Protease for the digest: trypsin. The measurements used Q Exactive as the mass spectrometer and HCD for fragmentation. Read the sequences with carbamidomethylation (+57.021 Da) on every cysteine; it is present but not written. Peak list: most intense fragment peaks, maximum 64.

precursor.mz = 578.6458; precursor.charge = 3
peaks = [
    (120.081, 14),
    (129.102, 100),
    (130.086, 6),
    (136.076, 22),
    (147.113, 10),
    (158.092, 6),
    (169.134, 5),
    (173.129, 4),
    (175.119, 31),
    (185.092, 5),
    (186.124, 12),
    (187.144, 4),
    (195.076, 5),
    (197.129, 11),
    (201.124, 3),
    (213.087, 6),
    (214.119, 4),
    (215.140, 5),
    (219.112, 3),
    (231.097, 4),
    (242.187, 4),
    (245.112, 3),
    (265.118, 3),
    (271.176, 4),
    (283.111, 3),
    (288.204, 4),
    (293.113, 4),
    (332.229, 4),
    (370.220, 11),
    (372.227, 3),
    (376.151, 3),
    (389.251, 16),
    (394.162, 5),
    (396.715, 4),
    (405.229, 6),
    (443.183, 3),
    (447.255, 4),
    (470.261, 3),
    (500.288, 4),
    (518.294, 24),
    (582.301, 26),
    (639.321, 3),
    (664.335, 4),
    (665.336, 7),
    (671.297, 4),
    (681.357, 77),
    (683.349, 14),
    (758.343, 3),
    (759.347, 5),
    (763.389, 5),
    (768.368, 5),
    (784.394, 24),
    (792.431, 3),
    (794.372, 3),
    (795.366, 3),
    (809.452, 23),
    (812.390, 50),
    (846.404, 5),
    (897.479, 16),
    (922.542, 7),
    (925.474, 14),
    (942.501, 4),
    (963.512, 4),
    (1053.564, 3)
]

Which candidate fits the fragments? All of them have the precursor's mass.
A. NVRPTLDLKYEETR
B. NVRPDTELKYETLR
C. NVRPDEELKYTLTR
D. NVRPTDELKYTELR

Which one? B, NVRPDTELKYETLR. Looking at matched b and y ions, we get 3 for A, 15 for B, 5 for C and 13 for D.

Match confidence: firm
Ions assigned: Imm-Y (136.08), y(1)-NH3 (158.09), y(1) (175.12), internal PD-CO (185.09), a(2) (186.12), internal TL-CO (187.14), internal TL-H2O (197.13), internal PD (213.09), b(2) (214.12), internal TL (215.14), internal TE (231.10), internal LK (242.19), internal YE-CO (265.12), y(2)-NH3 (271.18), y(2) (288.20), internal YE (293.11), b(3) (370.22), y(3)-NH3 (372.23), internal YET-H2O (376.15), y(3) (389.25), internal YET (394.16), y(6)-NH3^2+ (396.72), y(6)^2+ (405.23), y(4)-H2O (500.29), y(4) (518.29), b(5) (582.30), y(5)-NH3 (664.34), b(6)-H2O (665.34), y(5) (681.36), b(6) (683.35), a(7) (784.39), y(6)-NH3 (792.43), b(7)-NH3 (795.37), y(6) (809.45), b(7) (812.39), a(8) (897.48), y(7) (922.54), b(8) (925.47), b(9) (1053.56)